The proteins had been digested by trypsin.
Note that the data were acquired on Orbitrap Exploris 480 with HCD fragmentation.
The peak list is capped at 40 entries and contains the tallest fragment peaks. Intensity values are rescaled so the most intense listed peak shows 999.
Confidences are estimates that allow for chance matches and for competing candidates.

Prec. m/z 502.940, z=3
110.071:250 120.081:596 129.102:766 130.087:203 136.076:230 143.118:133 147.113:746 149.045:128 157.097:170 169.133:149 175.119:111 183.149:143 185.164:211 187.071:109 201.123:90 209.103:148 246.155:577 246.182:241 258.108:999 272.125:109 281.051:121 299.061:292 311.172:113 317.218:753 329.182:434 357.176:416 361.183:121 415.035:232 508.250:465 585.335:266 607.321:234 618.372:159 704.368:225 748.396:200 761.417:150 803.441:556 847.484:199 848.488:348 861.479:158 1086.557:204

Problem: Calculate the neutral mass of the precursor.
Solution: The value is 1505.798 Da, the product of (m/z − 1.00728) and 3.

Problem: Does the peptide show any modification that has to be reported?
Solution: The answer is no.

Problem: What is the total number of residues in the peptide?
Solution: A total of 14 residues.

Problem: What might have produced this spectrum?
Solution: VLAHPDLGPVFDAR [0.99]

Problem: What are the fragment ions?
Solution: 110.071 -> immonium H | 120.081 -> immonium F | 175.119 -> y1 | 185.164 -> a2 | 246.155 -> y2 | 361.183 -> y3 | 508.250 -> y4 | 607.321 -> y5 | 704.368 -> y6 | 803.441 -> b8 | 1086.557 -> y10

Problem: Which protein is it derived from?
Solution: Truncated haemoglobin (RL0262, Q1MMQ0, Rhizobium johnstonii), residues 44 to 57; the same sequence is also encoded elsewhere (other genes: 4).

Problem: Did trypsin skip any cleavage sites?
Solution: No.